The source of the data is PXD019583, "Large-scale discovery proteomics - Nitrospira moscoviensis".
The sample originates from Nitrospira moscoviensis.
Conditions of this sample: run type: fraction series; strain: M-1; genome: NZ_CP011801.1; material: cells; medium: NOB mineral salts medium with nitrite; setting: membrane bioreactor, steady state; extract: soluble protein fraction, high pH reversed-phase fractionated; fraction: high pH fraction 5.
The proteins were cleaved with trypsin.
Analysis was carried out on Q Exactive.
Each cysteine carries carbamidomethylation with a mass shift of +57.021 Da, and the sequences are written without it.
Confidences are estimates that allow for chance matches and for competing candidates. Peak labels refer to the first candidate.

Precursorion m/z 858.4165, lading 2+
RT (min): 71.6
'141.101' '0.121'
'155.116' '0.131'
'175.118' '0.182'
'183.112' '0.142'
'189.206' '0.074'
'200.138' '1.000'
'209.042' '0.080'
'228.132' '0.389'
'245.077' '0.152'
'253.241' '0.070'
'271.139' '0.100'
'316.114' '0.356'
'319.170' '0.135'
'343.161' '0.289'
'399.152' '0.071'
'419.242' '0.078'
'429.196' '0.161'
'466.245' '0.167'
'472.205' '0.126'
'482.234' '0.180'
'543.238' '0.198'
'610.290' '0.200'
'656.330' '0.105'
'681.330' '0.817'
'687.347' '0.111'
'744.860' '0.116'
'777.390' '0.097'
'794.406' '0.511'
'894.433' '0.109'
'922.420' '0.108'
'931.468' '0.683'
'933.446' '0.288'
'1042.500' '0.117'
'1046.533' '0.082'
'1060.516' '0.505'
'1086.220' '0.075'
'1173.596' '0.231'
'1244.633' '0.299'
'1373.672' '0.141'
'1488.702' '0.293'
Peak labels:
- y1, 175.118
- y3, 319.170
- y4, 482.234
- y5, 610.290
- y6, 681.330
- y7, 794.406
- y8, 931.468
- y8++, 466.245
- y9, 1060.516
- y10, 1173.596
- y11, 1244.633
- y12, 1373.672
- y12++, 687.347
- y13, 1488.702
- y13++, 744.860
- b2, 228.132
- b3, 343.161
- b4, 472.205
- b5, 543.238
- b6, 656.330
- b8, 922.420
- y7-NH3, 777.390
- y9-H2O, 1042.500
- a2, 200.138
- a8, 894.433
- int DE, 245.077
- int DEA, 316.114
- int IDEA, 429.196
Possible identities:
  NIDEALEHIAQYGSR (prob. 0.99)
PTMs: none | Monoisotopic mass: 1714.8275 Da | Precursor error: -5.3 ppm | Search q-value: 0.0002 | Source protein: Gamma-glutamyl phosphate reductase (proA, A0A0K2GFW8) | Protein positions: 345-359 | Protein's organism: Nitrospira moscoviensis | Precursor neutral mass: 1714.818 Da | Order taken from the database: N1-I2, G13-S14